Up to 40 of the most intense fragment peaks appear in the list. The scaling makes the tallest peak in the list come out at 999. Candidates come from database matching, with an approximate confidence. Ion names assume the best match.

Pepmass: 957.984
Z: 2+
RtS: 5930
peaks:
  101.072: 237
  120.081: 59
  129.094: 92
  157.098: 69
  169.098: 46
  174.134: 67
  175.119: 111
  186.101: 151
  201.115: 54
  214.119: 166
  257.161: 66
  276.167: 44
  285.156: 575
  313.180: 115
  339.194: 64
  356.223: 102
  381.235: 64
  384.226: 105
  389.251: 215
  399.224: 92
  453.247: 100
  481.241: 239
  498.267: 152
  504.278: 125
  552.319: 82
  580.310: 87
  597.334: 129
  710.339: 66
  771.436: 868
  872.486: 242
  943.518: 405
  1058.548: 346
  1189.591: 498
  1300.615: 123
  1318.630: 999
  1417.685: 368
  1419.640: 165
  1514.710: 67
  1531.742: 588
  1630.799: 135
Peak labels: 101.072 Q immonium, 157.098 b2, 175.119 y1, 214.119 VN internal, 257.161 a3, 276.167 y2, 285.156 b3, 384.226 b4, 389.251 y3, 399.224 GIDL internal, 481.241 b5-NH3, 498.267 b5, 504.278 y4, 580.310 b6-NH3, 597.334 b6, 771.436 y7, 872.486 y8, 943.518 y9, 1058.548 y10, 1189.591 y11, 1300.615 y12-H2O, 1318.630 y12, 1514.710 y14-NH3, 1531.742 y14, 1630.799 y15
Possible peptides:
  VGQVNVEMDATPGIDLTR, almost certain
Mods: none
Chemical formula: C80H135N23O29S
Calculated monoisotopic mass: 1913.9517 Da
Share of listed intensity explained: 81%
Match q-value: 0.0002
Source protein: Keratin, type I cytoskeletal 13 (KRT13, P13646)
Protein positions: 255-272
Protein's organism: Homo sapiens
Specificity: one end was not made by the enzyme
Residues whose order the peaks leave open: V1-G2, P12-I14

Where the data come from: Species of origin: Homo sapiens. Sample details: material: saliva. Enzymatic digestion was performed using trypsin. The instrument was Q Exactive.